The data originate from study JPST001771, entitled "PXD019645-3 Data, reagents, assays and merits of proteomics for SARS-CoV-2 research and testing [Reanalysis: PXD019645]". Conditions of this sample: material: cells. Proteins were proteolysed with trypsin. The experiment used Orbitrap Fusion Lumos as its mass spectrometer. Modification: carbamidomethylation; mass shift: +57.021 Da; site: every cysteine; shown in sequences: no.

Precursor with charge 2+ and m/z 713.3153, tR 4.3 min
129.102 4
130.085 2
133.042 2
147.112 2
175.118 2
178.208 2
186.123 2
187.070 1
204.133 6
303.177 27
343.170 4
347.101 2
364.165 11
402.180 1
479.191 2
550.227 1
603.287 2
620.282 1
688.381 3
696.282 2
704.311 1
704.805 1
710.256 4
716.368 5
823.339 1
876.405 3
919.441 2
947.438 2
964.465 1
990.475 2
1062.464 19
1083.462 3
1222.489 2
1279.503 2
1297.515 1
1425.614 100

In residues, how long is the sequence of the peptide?
A total of 12 residues.

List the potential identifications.
GERPYICADCGK (confidence 99%)

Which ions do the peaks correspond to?
129.10 y1-H2O, 130.09 y1-NH3, 133.04 immonium C(cam), 147.11 y1, 186.12 y2-H2O, 187.07 b2, 204.13 y2, 343.17 b3, 347.10 CAD internal, 364.17 y3, 479.19 y4, 550.23 y5, 603.29 b5, 620.28 y10(2+), 704.31 parent-H2O(2+), 704.81 parent-NH3(2+), 710.26 y6, 716.37 b6, 823.34 y7, 876.41 b7, 919.44 a8, 947.44 b8, 1062.46 b9, 1083.46 y9, 1222.49 b10, 1279.50 b11, 1425.61 parent